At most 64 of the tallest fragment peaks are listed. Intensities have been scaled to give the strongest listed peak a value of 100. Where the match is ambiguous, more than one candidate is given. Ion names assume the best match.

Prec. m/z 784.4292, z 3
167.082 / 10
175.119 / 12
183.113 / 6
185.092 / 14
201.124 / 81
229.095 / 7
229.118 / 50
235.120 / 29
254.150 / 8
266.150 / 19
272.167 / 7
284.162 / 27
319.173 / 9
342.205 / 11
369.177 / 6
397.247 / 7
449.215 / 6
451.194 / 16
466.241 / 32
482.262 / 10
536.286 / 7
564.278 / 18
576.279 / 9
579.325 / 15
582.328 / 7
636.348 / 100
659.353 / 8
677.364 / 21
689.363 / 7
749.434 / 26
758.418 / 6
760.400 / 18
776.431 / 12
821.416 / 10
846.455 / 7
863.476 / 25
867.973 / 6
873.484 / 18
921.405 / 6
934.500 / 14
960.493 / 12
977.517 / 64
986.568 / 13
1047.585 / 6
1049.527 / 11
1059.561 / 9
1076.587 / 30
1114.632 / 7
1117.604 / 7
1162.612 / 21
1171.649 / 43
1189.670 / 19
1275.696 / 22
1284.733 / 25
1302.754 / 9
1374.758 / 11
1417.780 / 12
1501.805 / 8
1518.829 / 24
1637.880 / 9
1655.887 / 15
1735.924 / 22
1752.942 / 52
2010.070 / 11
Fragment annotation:
y1: 175.119
y3: 319.173
y4: 466.241
y5: 579.325
y6: 636.348
y7: 749.434
y8: 863.476
y9: 977.517
y10: 1076.587
y11: 1189.670
y12: 1302.754
y13: 1417.780
y14: 1518.829
y15: 1655.887
y16: 1752.942
y19: 2010.070
b2: 229.118
b3: 342.205
b9: 934.500
b10: 1049.527
b11: 1162.612
b12: 1275.696
b13: 1374.758
y4-NH3: 449.215
y8-NH3: 846.455
y9-NH3: 960.493
y10-NH3: 1059.561
y12-H2O: 1284.733
y14-NH3: 1501.805
y15-H2O: 1637.880
y16-NH3: 1735.924
y16-H2O++: 867.973
b5-H2O: 482.262
a2: 201.124
NN internal: 229.095
PH internal: 235.120
PHTD internal: 451.194
PHTDI internal: 564.278
PHTDIL internal: 677.364
Interpretation: DLLSAVPHTDILVNNLGIFGSR - 99%
Modified residues: none
Explained intensity: 75%
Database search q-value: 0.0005
Organism: Streptomyces rimosus

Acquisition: Taxon: Streptomyces rimosus subsp. rimosus. Conditions of this sample: material: cells. Proteolysis was carried out with trypsin. MS used: Q Exactive HF. Fragment peaks have been charge-reduced to 1+ wherever their charge could be determined.